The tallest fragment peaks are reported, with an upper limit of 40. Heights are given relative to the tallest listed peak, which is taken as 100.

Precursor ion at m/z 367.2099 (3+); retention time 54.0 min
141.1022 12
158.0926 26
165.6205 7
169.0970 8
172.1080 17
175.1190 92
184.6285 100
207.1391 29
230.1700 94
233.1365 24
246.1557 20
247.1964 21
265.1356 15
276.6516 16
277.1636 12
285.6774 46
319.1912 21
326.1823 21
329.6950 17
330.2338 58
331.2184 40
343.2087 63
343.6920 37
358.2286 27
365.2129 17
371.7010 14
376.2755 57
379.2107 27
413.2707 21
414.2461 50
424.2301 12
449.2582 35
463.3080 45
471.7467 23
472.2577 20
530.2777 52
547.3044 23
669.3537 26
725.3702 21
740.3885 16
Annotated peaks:
| m/z | ion |
|---|---|
| 175.1190 | y1 |
| 246.1557 | y2 |
| 343.2087 | y3 |
| 172.1080 | y3(2+) |
| 414.2461 | y4 |
| 285.6774 | y5(2+) |
| 371.7010 | y7(2+) |
| 358.2286 | b1 |
| 530.2777 | b3 |
| 343.6920 | b4(2+) |
| 379.2107 | b5(2+) |
| 158.0926 | y1-17 |
| 326.1823 | y3-17 |
| 277.1636 | y5-17(2+) |
| 725.3702 | y7-17 |
| 669.3537 | b4-17 |
| 740.3885 | b5-17 |
| 330.2338 | a1 |
| 141.1022 | internal AP-28 |
| 169.0970 | internal AP |
| 230.1700 | whole tag |
Ranking:
1. [TMT6plex]-QGDRAPAR (confidence 99%)
Molecular formula: C42[13C]4H79N16[15N]O14 | Theoretical neutral mass: 1098.6097 Da | Mass error: -1.7 ppm | From protein: Dystroglycan 1 (DAG1, Q14118) | Organism: Homo sapiens | Observed mass: 1098.608 Da | Peptide ends: one end was not made by the enzyme | Order not shown by the fragments: G2-D3

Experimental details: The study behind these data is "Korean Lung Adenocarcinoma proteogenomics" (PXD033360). In terms of species, the sample is from Homo sapiens. Recorded for this sample: material: lung tissue; clinical group: never-smoker lung adenocarcinoma without EGFR or ALK alteration; extract: tryptic peptides, high-pH reversed-phase fraction, global proteome; fraction: 10. For digestion, trypsin was used. Fragmentation: HCD; instrument: Q Exactive.